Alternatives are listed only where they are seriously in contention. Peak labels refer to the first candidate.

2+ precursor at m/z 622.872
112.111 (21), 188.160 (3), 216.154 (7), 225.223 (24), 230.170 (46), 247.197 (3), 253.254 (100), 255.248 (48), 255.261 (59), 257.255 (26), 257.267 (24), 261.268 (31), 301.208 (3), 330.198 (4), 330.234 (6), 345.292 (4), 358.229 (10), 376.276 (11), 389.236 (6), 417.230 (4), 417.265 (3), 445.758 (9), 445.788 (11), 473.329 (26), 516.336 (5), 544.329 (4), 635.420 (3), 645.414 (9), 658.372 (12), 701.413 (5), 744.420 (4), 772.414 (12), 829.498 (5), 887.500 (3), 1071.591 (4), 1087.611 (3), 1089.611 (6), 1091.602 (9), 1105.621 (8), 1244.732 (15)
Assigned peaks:
230.170 → whole tag
473.329 → y2
1244.732 → precursor
658.372 → b4
772.414 → b5
376.276 → y1
358.229 → b1
330.234 → a1
701.413 → y4
516.336 → a3
544.329 → b3
744.420 → a5
417.265 → a2
Best match: [TMT6plex]-QSVNNPK[TMT6plex] [0.98]
Molecular formula: C48[13C]8H95N13[15N]2O16
Theoretical neutral mass: 1243.7290 Da
Explained intensity: 27%
Cleavages seen: 5 of 6
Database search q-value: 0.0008
From protein: Sterol carrier protein 2 (MGAL_10B053469, A0A8B6DX01)
Protein positions: 191-197
Residues the ladder does not order: S2-V3

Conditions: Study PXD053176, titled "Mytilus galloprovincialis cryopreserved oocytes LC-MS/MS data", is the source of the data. Material from Mytilus galloprovincialis was analysed. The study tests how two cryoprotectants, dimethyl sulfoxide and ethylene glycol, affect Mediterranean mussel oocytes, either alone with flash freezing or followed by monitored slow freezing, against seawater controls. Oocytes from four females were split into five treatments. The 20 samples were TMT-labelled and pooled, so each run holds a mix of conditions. Proteolysis: trypsin. Which instrument? LTQ Orbitrap Elite.